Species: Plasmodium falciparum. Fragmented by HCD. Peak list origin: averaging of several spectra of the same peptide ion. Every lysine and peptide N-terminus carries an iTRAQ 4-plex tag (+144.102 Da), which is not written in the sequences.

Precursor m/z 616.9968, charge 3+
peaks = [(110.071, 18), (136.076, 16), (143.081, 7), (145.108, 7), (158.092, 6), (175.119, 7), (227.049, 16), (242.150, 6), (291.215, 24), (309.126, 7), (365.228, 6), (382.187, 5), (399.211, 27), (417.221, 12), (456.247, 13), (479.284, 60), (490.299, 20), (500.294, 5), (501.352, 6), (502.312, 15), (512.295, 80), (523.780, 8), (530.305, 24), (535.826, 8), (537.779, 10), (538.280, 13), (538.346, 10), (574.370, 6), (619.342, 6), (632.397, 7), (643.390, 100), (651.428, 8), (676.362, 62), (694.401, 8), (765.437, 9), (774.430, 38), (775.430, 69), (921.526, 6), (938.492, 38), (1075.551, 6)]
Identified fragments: 175.119: y1, 490.299: y4, 619.342: y5, 676.362: y6, 775.430: y7, 938.492: y8, 1075.551: y9, 538.280: y9++, 417.221: b3, 530.305: b4, 643.390: b5, 774.430: b6, 456.247: b7++, 537.779: b8++, 158.092: y1-NH3, 399.211: b3-H2O, 512.295: b4-H2O, 502.312: a4, 382.187: internal IMH, 110.071: imm(H), 136.076: imm(Y), 145.108: cleaved tag
Best hit: ANSLIMHYVGEITTR, 99%
Elemental formula: C78[13C]3H133N22[15N]O24S; Intensity explained: 74%; Bonds covered: 10 of 14